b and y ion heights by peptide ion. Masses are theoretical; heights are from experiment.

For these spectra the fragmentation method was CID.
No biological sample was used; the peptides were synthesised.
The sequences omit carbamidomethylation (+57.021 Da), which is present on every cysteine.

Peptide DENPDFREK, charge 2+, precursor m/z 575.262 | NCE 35
245.077	31	b2
276.155	5	y2
347.680	9	y5^2
359.120	20	b3
396.206	30	y6^2
432.257	12	y3
437.688	1	b7^2
453.227	100	y7^2
456.173	4	b4
502.209	8	b8^2
517.749	70	y8^2
579.325	12	y4
694.352	8	y5
718.268	4	b6
791.405	94	y6
874.369	8	b7
905.448	18	y7
1003.412	23	b8
1034.490	1	y8

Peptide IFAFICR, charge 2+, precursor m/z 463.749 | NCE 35
261.160	33	b2
332.197	12	b3
333.673	2	y5^2
335.150	5	y2
407.207	4	y6^2
448.234	14	y3
479.265	4	b4
592.349	3	b5
595.302	22	y4
666.339	100	y5
813.408	7	y6

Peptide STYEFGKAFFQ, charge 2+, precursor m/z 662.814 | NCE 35
294.145	74	y2
352.150	5	b3
441.213	16	y3
481.193	29	b4
512.250	17	y4
516.245	2	b9^2
568.774	65	y9^2
589.779	4	b10^2
619.298	8	y10^2
628.261	31	b5
640.345	37	y5
685.283	8	b6
697.367	93	y6
813.378	20	b7
844.435	77	y7
884.415	24	b8
973.478	26	y8
1031.483	100	b9
1136.541	11	y9
1178.552	69	b10

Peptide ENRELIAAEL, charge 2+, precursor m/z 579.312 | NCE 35
244.093	4	b2
261.145	8	y2
332.182	7	y3
378.206	2	b6^2
400.194	3	b3
403.219	11	y4
413.725	3	b7^2
449.243	12	b8^2
457.769	24	y8^2
513.764	100	b9^2
514.790	78	y9^2
516.303	7	y5
529.237	6	b4
629.387	3	y6
642.321	6	b5
755.405	27	b6
826.442	16	b7
897.479	26	b8
914.531	11	y8
1026.521	9	b9
1028.573	1	y9

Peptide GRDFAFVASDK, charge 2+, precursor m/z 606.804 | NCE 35
214.130	4	b2
260.142	2	y5^2
262.140	21	y2
274.135	3	b5^2
329.157	13	b3
333.676	2	y6^2
349.172	38	y3
369.195	2	y7^2
397.203	8	b7^2
420.209	56	y4
432.722	4	b8^2
442.729	2	y8^2
476.225	5	b4
500.243	2	y9^2
519.277	24	y5
533.751	5	b10^2
547.262	11	b5
578.293	8	y10^2
666.346	20	y6
694.331	47	b6
737.383	12	y7
793.399	92	b7
864.436	93	b8
884.451	19	y8
951.468	37	b9
999.478	20	y9
1066.495	100	b10

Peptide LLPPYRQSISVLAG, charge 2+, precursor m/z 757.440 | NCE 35
627.864	11	b11^2
644.356	100	y12^2
646.377	1	y7
684.406	13	b12^2
700.898	2	y13^2
719.924	29	b13^2
740.445	2	b6
1068.620	2	b9
1254.720	2	b11
1287.706	2	y12

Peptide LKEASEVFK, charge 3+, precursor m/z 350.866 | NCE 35
147.113	16	y1
197.128	18	y3^2
221.637	5	b4^2
242.186	23	b2
261.650	3	y4^2
265.153	26	b5^2
294.181	58	y2
305.166	16	y5^2
329.674	50	b6^2
340.684	3	y6^2
371.229	3	b3
379.208	10	b7^2
393.250	100	y3
405.206	3	y7^2
442.266	13	b4
452.742	3	b8^2
469.253	87	y8^2
522.292	35	y4
529.298	10	b5
609.324	5	y5
658.341	16	b6
757.409	2	b7

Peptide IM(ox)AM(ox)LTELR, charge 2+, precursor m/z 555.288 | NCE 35
175.119	2	y1
261.127	13	b2
288.203	14	y2
332.164	5	b3
417.246	8	y3
425.229	2	y7^2
479.199	6	b4
498.746	22	y8^2
518.293	15	y4
592.283	6	b5
631.377	12	y5
693.331	2	b6
778.413	14	y6
822.374	6	b7
849.450	100	y7
935.458	4	b8
996.485	4	y8